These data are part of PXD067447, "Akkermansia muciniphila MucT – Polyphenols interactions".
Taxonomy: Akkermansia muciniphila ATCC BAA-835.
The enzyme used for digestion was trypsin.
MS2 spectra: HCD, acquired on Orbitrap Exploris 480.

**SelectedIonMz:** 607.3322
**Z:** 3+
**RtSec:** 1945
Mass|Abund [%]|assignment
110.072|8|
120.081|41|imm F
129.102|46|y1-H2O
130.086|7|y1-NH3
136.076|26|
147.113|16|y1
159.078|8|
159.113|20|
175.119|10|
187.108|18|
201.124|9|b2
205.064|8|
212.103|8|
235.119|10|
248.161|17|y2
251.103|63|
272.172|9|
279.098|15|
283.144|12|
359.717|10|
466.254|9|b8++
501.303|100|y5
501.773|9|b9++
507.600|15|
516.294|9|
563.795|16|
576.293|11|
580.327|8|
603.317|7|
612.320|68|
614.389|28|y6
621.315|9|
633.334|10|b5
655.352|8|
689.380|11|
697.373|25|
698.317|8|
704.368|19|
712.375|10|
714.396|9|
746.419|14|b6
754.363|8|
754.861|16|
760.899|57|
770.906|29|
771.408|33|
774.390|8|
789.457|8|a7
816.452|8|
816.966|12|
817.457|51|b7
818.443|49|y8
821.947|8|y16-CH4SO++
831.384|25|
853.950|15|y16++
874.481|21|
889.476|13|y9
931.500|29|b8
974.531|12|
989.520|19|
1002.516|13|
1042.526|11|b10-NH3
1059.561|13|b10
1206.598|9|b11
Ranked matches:
#1 ISFRELANAGM(ox)IPGVTK (confidence 0.99)
Chemical formula: C80H134N22O24S; Bonds covered: 12 of 16; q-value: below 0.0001; Protein's organism: Akkermansia muciniphila; Neutral mass: 1818.975 Da; Stretches of unproven order: F3-E5, P13-V15